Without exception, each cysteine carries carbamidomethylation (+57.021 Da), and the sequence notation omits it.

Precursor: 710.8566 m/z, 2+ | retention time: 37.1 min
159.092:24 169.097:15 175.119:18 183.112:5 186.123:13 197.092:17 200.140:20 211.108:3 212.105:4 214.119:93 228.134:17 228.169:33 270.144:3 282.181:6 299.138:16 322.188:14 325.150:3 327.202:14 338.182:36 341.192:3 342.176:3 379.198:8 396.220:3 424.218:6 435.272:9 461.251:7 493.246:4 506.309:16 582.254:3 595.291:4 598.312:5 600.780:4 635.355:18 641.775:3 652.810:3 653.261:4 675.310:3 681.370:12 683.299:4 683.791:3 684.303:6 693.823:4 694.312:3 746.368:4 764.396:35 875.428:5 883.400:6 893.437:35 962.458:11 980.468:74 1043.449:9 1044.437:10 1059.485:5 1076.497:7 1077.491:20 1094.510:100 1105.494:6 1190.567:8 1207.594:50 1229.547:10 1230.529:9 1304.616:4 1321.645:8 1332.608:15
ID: VNLNSEEEALFR
Reliability: 0.99
Also possible: n/a
Formula: C61H97N17O22
Theoretical neutral mass: 1419.6994 Da
Precursor mass error: -0.5 ppm
Intensity explained: 67%
Bonds covered: 11 of 11
Protein: L-lactate dehydrogenase (LDHC, A0A5F5PIH4)
Protein positions: 306-317
Taxon: Equus caballus
Observed mass: 1419.699 Da
Explained peaks:
y9 1094.510
b2 214.119
y8 980.468
y10 1207.594
y6 764.396
y7 893.437
int. NL-CO 200.140
y9-NH3 1077.491
y5 635.355
y1 175.119
int. NL 228.134
b2-NH3 197.092
y4 506.309
y2 322.188
b3 327.202
a2 186.123
y8-H2O 962.458
y3 435.272
y11 1321.645
y10-NH3 1190.567
y9-H2O 1076.497
b4-NH3 424.218
y7-H2O 875.428
y11-NH3 1304.616
y10-H2O^2 595.291
y11-NH3^2 652.810
int. NLN 342.176

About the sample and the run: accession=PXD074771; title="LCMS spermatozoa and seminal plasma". Sample organism: Equus caballus. Recorded for this sample: material: spermatozoa (semen pellet). The digestion used trypsin. The fragmentation method was HCD, and the measurements were made on Q Exactive HF.